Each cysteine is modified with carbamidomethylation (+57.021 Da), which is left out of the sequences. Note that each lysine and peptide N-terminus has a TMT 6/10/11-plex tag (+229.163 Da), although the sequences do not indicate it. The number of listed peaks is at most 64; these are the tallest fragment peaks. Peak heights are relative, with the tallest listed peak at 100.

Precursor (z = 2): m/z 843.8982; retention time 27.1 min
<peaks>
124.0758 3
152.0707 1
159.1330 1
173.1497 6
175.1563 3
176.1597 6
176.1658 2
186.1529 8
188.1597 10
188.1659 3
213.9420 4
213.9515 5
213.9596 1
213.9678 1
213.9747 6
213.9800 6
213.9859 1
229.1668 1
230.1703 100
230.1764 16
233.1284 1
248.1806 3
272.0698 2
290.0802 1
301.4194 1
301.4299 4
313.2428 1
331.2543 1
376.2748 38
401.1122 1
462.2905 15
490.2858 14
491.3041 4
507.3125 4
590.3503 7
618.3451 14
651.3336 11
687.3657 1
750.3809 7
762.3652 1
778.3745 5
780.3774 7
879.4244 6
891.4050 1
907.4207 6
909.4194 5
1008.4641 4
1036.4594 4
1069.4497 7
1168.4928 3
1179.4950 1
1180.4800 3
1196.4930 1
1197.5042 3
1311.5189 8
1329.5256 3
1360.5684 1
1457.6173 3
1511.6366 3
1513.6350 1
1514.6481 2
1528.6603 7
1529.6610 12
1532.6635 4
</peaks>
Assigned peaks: 376.2748 -> y1, 491.3041 -> y2, 651.3336 -> y3, 780.3774 -> y4, 909.4194 -> y5, 1069.4497 -> y6, 1197.5042 -> y7, 1360.5684 -> y8, 490.2858 -> b2, 618.3451 -> b3, 778.3745 -> b4, 907.4207 -> b5, 1036.4594 -> b6, 1196.4930 -> b7, 1311.5189 -> b8, 762.3652 -> y4-H2O, 891.4050 -> y5-H2O, 1179.4950 -> y7-H2O, 1180.4800 -> y7-NH3, 462.2905 -> a2, 590.3503 -> a3, 750.3809 -> a4, 879.4244 -> a5, 1008.4641 -> a6, 1168.4928 -> a7, 230.1703 -> whole tag
Candidates:
1. PYQCEECDK - 99%
Elemental formula: C65[13C]8H113N15[15N]2O24S2
Error: +1.4 ppm
Cleavages seen: 8 of 8
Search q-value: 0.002
Protein's organism: Mus musculus
Order not shown by the fragments: none

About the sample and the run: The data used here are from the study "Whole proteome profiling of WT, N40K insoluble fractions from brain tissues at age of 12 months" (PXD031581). This one is from Mus musculus. The sample: run type: fraction series; material: hippocampus; time: 12 months of age; extract: RIPA-insoluble fraction (8 M urea, 2% SDS); tmt mix: wild type and N40K transgenic; fraction: 28. Protein digestion was performed with trypsin. The fragmentation method was HCD, and the measurements were made on Q Exactive HF.